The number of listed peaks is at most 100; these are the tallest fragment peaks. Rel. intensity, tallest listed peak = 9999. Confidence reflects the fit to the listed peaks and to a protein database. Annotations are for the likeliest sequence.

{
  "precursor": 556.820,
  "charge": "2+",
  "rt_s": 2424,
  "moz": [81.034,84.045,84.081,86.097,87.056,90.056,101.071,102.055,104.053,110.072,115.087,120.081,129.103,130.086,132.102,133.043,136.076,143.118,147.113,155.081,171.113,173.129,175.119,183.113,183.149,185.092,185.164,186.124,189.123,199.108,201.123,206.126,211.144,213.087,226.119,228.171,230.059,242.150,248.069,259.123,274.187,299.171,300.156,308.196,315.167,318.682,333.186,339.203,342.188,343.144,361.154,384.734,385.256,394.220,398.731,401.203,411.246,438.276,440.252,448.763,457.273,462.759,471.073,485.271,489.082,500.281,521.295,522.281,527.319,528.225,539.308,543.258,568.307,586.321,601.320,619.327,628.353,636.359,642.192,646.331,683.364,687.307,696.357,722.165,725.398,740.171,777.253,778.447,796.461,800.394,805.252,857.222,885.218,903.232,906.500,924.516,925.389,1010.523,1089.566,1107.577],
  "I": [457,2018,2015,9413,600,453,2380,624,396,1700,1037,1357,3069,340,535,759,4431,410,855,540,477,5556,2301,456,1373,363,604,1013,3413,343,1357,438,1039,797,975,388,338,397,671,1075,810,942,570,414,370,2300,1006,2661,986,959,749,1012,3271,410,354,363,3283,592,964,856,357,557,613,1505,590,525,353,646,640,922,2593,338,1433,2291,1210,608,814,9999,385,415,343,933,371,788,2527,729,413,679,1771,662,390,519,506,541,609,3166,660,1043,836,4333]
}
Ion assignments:
* 90.056 = y1
* 189.123 = y2
* 527.319 = y5
* 186.124 = b2
* 315.167 = b3
* 485.271 = b5
* 586.321 = b6
* 342.188 = b7++
* 796.461 = b8
* 398.731 = b8++
* 924.516 = b9
* 462.759 = b9++
* 171.113 = y2-H2O
* 299.171 = y3-H2O
* 300.156 = y3-NH3
* 568.307 = b6-H2O
* 333.186 = b7-H2O++
* 778.447 = b8-H2O
* 906.500 = b9-H2O
* 339.203 = internal PLQ
* 401.203 = internal EGLT
* 440.252 = internal TPLQ
* 84.045 = imm E-H2O
* 84.081 = imm K-NH3
* 86.097 = imm L/I
* 101.071 = imm Q
* 102.055 = imm E
Potential peptides: {"GKEGLTPLQVA": 0.99}
Formula: C49H85N13O16 | Theoretical neutral mass: 1111.6237 Da | Explained intensity: 33% | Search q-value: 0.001 | Protein: enoyl-[acyl-carrier-protein] reductase (SMACR_01336, A0A8S8ZWC3) | Protein positions: 185-195 | Precursor neutral mass: 1111.625 Da | Order not shown by the fragments: G1-K2, G4-L5

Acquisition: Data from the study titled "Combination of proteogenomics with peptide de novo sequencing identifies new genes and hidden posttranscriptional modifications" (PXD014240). The sample derives from Sordaria macrospora. The enzyme used for digestion was trypsin.